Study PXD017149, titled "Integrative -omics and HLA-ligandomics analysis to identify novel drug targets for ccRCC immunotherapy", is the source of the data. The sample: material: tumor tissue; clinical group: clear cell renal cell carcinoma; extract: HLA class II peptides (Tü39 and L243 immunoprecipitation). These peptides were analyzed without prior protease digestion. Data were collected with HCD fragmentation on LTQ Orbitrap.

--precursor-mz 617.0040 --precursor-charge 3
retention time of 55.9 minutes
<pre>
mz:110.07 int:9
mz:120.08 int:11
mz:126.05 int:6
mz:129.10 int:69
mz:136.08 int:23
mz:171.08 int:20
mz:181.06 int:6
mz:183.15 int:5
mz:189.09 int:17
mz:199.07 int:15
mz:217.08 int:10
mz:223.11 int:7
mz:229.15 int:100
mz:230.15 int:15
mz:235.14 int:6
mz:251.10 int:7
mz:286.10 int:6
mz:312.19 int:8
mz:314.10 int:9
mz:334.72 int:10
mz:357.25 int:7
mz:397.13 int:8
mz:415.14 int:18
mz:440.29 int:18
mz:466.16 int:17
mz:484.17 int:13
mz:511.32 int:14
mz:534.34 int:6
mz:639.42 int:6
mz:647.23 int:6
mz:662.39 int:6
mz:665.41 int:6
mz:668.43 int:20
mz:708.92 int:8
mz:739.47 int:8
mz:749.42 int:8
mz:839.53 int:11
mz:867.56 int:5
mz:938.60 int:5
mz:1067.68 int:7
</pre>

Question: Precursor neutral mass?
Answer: That works out to 1847.990 Da: (m/z − 1.00728) × 3.

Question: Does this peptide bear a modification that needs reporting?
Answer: The answer is no.

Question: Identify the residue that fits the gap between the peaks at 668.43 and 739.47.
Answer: The gap comes to 71.04. The residue that fits is alanine (A), residue mass 71.04.

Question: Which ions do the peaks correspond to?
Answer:
ion	m/z
immonium Y	136.08
a2	189.09
b2-H2O	199.07
b2	217.08
int. SY-CO	223.11
y2	229.15
int. TK	230.15
int. SY	251.10
int. PLT	312.19
b3-H2O	314.10
y6²⁺	334.72
y3	357.25
b4-H2O	415.14
y4-H2O	440.29
y10²⁺	534.34
y12²⁺	665.41
y6	668.43
y13²⁺	708.92
y7	739.47
y8	867.56
y10	1067.68

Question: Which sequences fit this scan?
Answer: ESDTSYVSLKAPLTKPL
Certainty: high

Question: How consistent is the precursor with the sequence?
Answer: m/z calculated: 617.0033. Resulting error: +1.1 ppm.

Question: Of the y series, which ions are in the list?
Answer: y2, y3, y6, y7, y8, y10, y12 and y13.

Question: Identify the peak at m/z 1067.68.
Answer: The peak at m/z 1067.68 is y10: the last 10 residues (SLKAPLTKPL), charge 1+.

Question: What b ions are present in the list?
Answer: b2.